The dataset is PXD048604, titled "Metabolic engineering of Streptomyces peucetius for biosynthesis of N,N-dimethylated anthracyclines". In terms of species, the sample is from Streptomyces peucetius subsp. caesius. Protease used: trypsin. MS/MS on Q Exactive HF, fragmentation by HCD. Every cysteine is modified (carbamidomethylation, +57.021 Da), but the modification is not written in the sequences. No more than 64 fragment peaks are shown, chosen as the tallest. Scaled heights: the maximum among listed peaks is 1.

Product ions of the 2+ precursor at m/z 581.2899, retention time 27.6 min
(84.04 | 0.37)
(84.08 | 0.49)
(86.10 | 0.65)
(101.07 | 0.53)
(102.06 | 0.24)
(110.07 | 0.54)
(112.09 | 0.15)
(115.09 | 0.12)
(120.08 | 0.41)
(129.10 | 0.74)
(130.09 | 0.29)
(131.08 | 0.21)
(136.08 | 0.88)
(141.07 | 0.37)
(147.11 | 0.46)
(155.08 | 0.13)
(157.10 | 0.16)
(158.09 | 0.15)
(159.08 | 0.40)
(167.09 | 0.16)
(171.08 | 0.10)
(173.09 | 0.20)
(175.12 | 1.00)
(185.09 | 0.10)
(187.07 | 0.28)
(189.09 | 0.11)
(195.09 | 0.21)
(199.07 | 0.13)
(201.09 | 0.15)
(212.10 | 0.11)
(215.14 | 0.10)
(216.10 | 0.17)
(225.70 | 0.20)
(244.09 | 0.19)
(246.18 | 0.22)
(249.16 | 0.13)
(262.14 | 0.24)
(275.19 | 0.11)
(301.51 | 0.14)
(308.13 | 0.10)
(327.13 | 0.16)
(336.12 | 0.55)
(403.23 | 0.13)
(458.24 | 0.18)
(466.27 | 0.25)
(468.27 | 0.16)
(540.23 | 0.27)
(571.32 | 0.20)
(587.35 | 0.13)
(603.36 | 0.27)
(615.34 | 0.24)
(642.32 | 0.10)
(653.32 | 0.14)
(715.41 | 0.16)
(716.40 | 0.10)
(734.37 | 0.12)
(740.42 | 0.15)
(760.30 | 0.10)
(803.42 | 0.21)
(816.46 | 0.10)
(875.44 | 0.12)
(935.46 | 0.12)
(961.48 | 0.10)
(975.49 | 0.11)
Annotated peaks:
84.04	E-H2O immonium
86.10	L/I immonium
102.06	a(1)
112.09	R-NH3 immonium
158.09	y(1)-NH3
173.09	a(2)
175.12	y(1)
201.09	b(2)
403.23	y(3)
587.35	y(5)
716.40	y(6)
803.42	y(7)
961.48	y(9)
Best candidate: EAGTSEAIIDR (confident)
Modifications: none
Elemental formula: C47H80N14O20
Error: -1.8 ppm
Explained intensity: 23%
Bond coverage: 6 of 10
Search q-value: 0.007
Protein: Gamma-glutamyl phosphate reductase (proA, A0ABY6I536)
Protein positions: 69-79
Taxon: Streptomyces peucetius